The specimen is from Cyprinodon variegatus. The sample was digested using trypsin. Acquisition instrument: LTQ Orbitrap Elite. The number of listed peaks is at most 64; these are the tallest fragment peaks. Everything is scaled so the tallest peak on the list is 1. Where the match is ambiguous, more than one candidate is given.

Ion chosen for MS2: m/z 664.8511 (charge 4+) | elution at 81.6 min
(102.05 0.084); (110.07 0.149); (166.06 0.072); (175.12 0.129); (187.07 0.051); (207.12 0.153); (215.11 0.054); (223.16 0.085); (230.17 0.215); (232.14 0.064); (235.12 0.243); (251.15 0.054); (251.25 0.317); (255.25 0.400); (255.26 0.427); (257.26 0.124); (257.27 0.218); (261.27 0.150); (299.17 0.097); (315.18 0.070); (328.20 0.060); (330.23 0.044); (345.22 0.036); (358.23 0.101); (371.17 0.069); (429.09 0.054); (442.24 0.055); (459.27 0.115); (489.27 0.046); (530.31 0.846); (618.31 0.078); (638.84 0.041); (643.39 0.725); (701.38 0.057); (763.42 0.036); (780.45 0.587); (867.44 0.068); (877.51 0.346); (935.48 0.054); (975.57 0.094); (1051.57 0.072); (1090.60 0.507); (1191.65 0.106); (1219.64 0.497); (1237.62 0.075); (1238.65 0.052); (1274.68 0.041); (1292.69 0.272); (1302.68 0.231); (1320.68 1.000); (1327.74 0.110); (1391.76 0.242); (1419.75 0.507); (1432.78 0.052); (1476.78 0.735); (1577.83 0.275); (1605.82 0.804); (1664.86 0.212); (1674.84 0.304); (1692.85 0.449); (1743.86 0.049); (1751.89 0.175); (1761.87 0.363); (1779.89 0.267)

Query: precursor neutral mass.
Subtract 1.00728 from the m/z and multiply the result by 4: 2655.375 Da.

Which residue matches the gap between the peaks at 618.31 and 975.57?
Gap of 357.26 observed, consistent with residue mass 357.26 for lysine (K) with a TMT 6/10/11-plex tag.

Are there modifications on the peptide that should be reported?
Affirmative: a TMT 6/10/11-plex tag on the N-terminus and a TMT 6/10/11-plex tag on K4.

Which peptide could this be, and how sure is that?
(+229.16)-QMEK(+229.16)DETVGESSPHIANIGR
Estimated probability: 99%

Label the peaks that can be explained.
* 102.05 = imm. E
* 110.07 = imm. H
* 175.12 = y1
* 187.07 = int(GE)
* 207.12 = int(PH-CO)
* 215.11 = y2-NH3
* 223.16 = int(HI-CO)
* 230.17 = intact tag
* 232.14 = y2
* 235.12 = int(PH)
* 251.15 = int(HI)
* 299.17 = int(IAN)
* 328.20 = y3-NH3
* 330.23 = a1
* 345.22 = y3
* 358.23 = b1
* 442.24 = y4-NH3
* 459.27 = y4
* 489.27 = b2
* 530.31 = y5
* 618.31 = b3
* 643.39 = y6
* 701.38 = b8-H2O 2+
* 763.42 = y7-NH3
* 780.45 = y7
* 877.51 = y8
* 975.57 = b4
* 1051.57 = y10
* 1090.60 = b5
* 1191.65 = a6
* 1219.64 = b6
* 1237.62 = y12
* 1292.69 = a7
* 1302.68 = b7-H2O
* 1320.68 = b7
* 1391.76 = a8
* 1419.75 = b8
* 1476.78 = b9
* 1577.83 = a10
* 1605.82 = b10
* 1664.86 = a11
* 1674.84 = b11-H2O
* 1692.85 = b11
* 1751.89 = a12
* 1761.87 = b12-H2O
* 1779.89 = b12

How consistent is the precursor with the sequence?
The calculated m/z is 664.8496, so the error is +2.3 ppm.

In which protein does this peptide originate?
F-actin-capping protein subunit beta (A0A3Q2DLN9), residues 196 to 215 (not unique: other genes encoding it, 1).

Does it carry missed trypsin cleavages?
Uncut after K4; total 1.

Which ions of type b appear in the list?
b1, b2, b3, b4, b5, b6, b7, b8, b9, b10, b11 and b12.